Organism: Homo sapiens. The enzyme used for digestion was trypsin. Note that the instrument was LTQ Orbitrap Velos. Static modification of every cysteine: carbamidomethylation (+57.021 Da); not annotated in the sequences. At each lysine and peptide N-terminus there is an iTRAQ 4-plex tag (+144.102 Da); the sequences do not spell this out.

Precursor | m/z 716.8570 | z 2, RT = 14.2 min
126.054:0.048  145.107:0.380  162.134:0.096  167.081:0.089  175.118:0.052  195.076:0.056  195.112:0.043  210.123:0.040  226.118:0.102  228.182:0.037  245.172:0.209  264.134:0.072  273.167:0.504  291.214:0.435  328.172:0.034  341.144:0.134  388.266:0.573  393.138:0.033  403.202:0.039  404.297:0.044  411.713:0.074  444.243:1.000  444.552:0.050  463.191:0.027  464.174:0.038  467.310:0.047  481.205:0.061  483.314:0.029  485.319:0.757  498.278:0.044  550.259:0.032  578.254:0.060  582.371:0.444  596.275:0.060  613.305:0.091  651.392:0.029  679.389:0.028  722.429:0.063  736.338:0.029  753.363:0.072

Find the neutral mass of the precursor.
Using (m/z − 1.00728) × 2, the mass is 1431.699 Da.

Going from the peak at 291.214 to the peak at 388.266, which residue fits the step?
Here the gap is 97.052, a match for proline (P) with its residue mass of 97.053.

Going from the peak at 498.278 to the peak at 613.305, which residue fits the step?
They sit 115.027 apart, and that matches aspartate (D) (residue mass 115.027).

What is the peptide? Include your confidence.
QPQDAS(ph)PPPK
Estimated confidence: 0.99

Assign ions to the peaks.
485.319 [y3]; 388.266 [y2]; 273.167 [b1]; 582.371 [y4]; 291.214 [y1]; 145.107 [whole tag]; 245.172 [a1]; 341.144 [internal-PQD]; 226.118 [internal-PQ]; 613.305 [b4]; 753.363 [b6-H3PO4]; 722.429 [y6-H3PO4]; 596.275 [b4-NH3]; 467.310 [y3-H2O]; 498.278 [b3]; 195.112 [internal-PP]; 651.392 [y5-H3PO4]

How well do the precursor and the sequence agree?
The computed m/z is 716.8574; the error is therefore -0.6 ppm.

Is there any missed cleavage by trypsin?
There are none.